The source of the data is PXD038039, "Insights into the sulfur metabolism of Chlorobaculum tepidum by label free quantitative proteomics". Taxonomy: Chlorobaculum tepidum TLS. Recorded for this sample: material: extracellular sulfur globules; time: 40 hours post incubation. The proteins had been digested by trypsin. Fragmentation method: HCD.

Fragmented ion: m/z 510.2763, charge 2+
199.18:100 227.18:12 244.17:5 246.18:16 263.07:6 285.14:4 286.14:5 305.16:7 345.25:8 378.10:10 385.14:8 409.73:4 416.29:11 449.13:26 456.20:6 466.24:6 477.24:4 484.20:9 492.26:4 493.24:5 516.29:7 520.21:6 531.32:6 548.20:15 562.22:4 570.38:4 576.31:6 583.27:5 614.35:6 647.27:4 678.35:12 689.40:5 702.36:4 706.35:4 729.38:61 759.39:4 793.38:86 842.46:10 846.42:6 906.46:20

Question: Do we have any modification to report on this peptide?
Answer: Yes, namely oxidation on M4.

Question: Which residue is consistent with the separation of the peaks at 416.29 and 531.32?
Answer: A residue mass of 115.03, that of aspartate (D), matches the observed gap of 115.03.

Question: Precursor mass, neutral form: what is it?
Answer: 1018.538 Da, found by subtracting 1.00728 from the m/z and multiplying the difference by 2.

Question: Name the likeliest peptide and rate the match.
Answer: LIDM[Oxidation]DAVVK
How sure: firm

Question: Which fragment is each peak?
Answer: y2 246.18, y3 345.25, y4 416.29, y5 531.32, y6 678.35, y7 793.38, y8 906.46, b2 227.18, y6-CH4SO 614.35, y7-CH4SO 729.38, y8-CH4SO 842.46, a2 199.18, internal DM[Oxidation] 263.07, internal DAV 286.14, internal DM[Oxidation]D 378.10, internal DM[Oxidation]DA 449.13
Probable co-eluting peptide: FHGNPESGWNQVR, charge 3, m/z 509.91; its peaks: b2 285.14, b4 456.20, y4 516.29, y6 759.39, y7 846.42